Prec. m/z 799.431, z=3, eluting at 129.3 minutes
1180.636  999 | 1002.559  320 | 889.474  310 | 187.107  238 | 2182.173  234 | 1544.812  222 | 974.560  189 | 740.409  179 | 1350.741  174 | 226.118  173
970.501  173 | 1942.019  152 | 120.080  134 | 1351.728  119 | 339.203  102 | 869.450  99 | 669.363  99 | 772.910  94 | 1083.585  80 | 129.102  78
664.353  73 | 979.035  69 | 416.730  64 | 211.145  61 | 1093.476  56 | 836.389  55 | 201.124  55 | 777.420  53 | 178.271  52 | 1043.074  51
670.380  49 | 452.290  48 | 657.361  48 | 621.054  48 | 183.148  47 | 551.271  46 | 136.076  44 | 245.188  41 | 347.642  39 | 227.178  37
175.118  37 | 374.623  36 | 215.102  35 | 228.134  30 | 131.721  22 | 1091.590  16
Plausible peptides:
* DVPQIIWH(cam)GLPLTEAFLFSR: 0.75
* something else: 0.25
Observed mass: 2395.271 Da
Peak assignments: 120.080 -> Imm-F; 175.118 -> y1; 183.148 -> LP-28 internal; 187.107 -> a2; 211.145 -> LP internal; 215.102 -> b2; 226.118 -> PQ internal; 339.203 -> PQI internal; 551.271 -> IWH(cam)G internal; 657.361 -> b11^2; 669.363 -> y5; 740.409 -> y6; 772.910 -> y13^2; 869.450 -> y7; 970.501 -> y8; 979.035 -> y16^2; 1043.074 -> y17^2; 1083.585 -> y9; 1091.590 -> y18^2; 1180.636 -> y10; 1350.741 -> y12; 1544.812 -> y13; 2182.173 -> y18

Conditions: Sample species: Staphylococcus aureus. Peptides were generated by digestion with trypsin. MS/MS acquired on Orbitrap Fusion Lumos.